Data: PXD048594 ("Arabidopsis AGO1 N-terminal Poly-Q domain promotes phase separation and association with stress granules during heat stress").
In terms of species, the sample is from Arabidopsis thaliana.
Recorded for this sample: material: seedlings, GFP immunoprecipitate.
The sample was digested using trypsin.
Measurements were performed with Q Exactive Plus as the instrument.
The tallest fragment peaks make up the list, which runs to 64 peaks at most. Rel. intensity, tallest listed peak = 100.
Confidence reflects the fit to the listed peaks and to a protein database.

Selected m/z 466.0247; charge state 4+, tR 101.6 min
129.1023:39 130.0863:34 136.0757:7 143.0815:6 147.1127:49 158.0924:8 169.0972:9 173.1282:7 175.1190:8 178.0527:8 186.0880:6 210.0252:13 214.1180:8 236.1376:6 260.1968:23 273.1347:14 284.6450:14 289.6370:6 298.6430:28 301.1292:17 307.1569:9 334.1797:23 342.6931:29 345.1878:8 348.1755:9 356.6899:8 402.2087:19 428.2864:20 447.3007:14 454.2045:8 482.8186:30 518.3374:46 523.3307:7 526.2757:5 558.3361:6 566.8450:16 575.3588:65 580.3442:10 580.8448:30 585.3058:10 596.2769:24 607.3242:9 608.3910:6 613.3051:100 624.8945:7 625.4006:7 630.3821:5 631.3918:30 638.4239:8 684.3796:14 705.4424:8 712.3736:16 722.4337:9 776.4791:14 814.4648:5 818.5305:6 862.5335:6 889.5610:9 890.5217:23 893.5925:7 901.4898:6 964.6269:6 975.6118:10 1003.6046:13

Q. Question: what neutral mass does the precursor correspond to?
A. In daltons, 1860.070, from (m/z − 1.00728) × 4.

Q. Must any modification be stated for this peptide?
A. No, nothing to report.

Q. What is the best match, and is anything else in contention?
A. STRGPNVNAAVRPLPALK, near certain

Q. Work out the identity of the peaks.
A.
y1: 147.1127
y2: 260.1968
y4: 428.2864
y6: 638.4239
y8: 893.5925
y8++: 447.3007
y9: 964.6269
y9++: 482.8186
y10++: 518.3374
y11++: 575.3588
y12++: 624.8945
y16+++: 558.3361
b3: 345.1878
b4: 402.2087
b6: 613.3051
b6++: 307.1569
b7: 712.3736
b7++: 356.6899
y1-H2O: 129.1023
y1-NH3: 130.0863
y11-NH3++: 566.8450
b6-NH3: 596.2769
b6-NH3++: 298.6430
b7-NH3++: 348.1755
a6: 585.3058
a7: 684.3796
int AA: 143.0815
int NA-CO: 158.0924
int PA: 169.0972
int NA: 186.0880
int NV: 214.1180
y12++ 13C: 625.4006

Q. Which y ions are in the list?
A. y1, y2, y4, y6, y8, y9, y10, y11, y12 and y16.

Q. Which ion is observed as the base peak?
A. At m/z 613.3051: b6, corresponding to the first 6 residues (STRGPN), charge 1+.

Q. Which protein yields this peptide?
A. Protein argonaute 1 (AGO1, O04379), residues 1021 to 1038; number of other genes with the same peptide: 2.